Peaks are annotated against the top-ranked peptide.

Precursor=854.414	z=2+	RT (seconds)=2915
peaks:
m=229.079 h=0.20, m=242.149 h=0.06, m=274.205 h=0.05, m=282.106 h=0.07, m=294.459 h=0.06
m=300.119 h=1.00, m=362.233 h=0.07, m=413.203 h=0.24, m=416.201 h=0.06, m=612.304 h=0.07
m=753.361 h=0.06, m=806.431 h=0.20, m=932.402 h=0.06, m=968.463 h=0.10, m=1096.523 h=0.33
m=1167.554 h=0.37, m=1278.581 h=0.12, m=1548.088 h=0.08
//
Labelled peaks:
229.08,b2
242.15,LQ internal
282.11,b3-18
300.12,b3
413.20,b4
612.30,b6
968.46,y9
1096.52,y11
1167.55,y12
1278.58,y13-17
Peptide call: (ac)-ADALQAGASQFETSAAK - toss-up

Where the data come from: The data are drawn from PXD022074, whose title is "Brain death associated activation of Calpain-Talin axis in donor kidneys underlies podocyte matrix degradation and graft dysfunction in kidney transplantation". This sample is of Homo sapiens origin. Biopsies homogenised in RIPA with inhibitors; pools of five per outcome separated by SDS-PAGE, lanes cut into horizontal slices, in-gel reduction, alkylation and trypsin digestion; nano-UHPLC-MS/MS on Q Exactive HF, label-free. The sample: run type: fraction series; material: kidney cortex biopsy, pooled; fraction: gel slice 23. Enzyme: trypsin. Which instrument? Q Exactive HF.